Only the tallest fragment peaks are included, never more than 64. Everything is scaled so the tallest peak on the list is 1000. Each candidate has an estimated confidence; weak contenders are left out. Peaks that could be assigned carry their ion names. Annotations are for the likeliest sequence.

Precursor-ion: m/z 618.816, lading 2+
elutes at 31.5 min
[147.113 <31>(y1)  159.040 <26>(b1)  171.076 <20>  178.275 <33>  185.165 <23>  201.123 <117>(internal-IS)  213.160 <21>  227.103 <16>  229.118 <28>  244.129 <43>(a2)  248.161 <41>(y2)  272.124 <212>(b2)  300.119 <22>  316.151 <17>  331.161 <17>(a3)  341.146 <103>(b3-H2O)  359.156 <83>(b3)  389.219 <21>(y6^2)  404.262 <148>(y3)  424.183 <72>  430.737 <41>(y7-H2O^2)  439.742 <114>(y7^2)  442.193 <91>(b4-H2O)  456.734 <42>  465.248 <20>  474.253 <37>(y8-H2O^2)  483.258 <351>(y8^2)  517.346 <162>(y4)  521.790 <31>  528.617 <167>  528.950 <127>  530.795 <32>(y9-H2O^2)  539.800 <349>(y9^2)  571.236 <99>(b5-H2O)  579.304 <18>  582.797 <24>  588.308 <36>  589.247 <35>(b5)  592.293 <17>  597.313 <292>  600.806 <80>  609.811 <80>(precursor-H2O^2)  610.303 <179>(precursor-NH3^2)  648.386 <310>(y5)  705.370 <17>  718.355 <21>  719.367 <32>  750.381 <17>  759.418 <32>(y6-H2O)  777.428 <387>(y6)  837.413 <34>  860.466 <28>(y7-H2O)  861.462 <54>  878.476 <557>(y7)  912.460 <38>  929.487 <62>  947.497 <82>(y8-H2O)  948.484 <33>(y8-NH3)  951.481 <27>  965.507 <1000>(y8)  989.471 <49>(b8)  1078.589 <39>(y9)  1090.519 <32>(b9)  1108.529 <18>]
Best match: [Carbamyl]-DISTEMIRTK
Certainty: probable
Chemical formula: C50H89N15O19S | Protein's organism: Homo sapiens | Precursor neutral mass: 1235.617 Da

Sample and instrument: Species listed for the study: Homo sapiens and Mus musculus. Proteins were digested with trypsin. The peptide ions were fragmented by HCD; the mass spectrometer was Orbitrap Fusion Lumos.